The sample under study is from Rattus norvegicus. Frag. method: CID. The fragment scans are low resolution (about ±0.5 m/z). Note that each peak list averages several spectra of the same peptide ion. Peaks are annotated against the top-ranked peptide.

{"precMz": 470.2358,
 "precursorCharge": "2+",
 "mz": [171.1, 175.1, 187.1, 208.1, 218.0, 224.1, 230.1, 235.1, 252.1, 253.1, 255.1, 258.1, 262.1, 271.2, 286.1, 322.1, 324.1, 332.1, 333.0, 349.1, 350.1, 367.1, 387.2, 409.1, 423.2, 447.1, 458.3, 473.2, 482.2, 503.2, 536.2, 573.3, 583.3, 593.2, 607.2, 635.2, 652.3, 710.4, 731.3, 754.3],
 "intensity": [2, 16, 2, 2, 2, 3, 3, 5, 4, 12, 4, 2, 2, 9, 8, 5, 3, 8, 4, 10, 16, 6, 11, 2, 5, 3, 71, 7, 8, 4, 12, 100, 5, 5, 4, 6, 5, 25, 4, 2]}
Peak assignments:
y1 175.1
y3 387.2
y4 458.3
y5 573.3
y6 710.4
b2 230.1
b3 367.1
b4 482.2
b6 652.3
y2-NH3 271.2
b3-H2O 349.1
b3-NH3 350.1
b5-NH3 536.2
b6-NH3 635.2
Best hit: DNHDAVLR
Reliability: 99%
Elemental formula: C38H62N14O14 | Calculated monoisotopic mass: 938.4570 Da | Share of listed intensity explained: 74% | Bond coverage: 6 of 7